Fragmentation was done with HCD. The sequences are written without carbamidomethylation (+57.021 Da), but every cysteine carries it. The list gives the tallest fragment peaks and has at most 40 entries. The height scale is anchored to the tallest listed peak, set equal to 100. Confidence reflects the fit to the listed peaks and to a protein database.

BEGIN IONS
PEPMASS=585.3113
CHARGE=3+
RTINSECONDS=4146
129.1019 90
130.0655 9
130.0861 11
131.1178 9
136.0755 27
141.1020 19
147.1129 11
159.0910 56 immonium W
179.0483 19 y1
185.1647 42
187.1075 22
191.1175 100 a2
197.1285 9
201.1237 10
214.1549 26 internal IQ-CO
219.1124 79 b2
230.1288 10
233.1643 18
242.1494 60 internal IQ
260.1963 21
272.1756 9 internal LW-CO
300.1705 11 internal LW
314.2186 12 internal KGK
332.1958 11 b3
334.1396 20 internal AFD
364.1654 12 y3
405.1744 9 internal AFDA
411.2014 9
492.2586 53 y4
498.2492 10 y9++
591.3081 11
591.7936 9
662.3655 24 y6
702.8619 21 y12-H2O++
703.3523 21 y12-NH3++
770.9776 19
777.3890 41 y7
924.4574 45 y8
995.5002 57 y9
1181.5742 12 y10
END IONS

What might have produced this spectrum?
AFIQLWAFDAVKGKC
Assignment confidence: very likely, 90%